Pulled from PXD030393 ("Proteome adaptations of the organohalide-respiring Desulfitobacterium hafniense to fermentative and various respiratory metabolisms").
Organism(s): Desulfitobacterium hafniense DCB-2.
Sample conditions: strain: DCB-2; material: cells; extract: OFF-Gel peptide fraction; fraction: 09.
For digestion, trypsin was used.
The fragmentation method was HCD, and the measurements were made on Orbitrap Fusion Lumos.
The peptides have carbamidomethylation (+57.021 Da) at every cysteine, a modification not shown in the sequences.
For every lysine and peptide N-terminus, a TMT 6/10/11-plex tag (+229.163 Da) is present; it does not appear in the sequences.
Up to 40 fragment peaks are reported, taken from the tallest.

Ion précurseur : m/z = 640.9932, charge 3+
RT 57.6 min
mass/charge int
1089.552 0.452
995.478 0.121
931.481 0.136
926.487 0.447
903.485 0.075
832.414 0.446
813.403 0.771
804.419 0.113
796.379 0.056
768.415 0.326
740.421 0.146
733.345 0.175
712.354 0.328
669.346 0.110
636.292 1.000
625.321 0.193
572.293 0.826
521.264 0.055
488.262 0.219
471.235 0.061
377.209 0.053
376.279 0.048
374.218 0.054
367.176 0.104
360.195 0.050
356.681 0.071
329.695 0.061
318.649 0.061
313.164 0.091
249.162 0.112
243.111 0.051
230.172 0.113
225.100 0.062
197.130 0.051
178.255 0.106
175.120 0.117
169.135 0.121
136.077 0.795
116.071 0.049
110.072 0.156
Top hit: M(ox)SGDPVYITSHNQAR
How sure: 99%
PTMs: oxidation on M1
Molecular formula: C78[13C]4H130N23[15N]O27S
Monoisotopic mass: 1919.9363 Da
Explained intensity: 91%
Bond coverage: 12 of 14
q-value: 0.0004
Protein match: UPF0297 protein Dhaf_3564 (Dhaf_3564, B8FQC1)
Cleavage: one end was not made by the enzyme
Peaks accounted for: 175.120 (y1) | 374.218 (y3) | 488.262 (y4) | 625.321 (y5) | 313.164 (y5 2+) | 712.354 (y6) | 356.681 (y6 2+) | 813.403 (y7) | 926.487 (y8) | 1089.552 (y9) | 377.209 (b1) | 521.264 (b3) | 636.292 (b4) | 733.345 (b5) | 832.414 (b6) | 995.478 (b7) | 471.235 (y4-NH3) | 796.379 (y7-NH3) | 572.293 (b4-CH4SO) | 669.346 (b5-CH4SO) | 768.415 (b6-CH4SO) | 931.481 (b7-CH4SO) | 804.419 (a6) | 169.135 (int(PV-CO)) | 197.130 (int(PV)) | 225.100 (int(SH)) | 243.111 (int(NQ)) | 360.195 (int(PVY)) | 110.072 (imm. H) | 136.077 (imm. Y) | 230.172 (intact tag)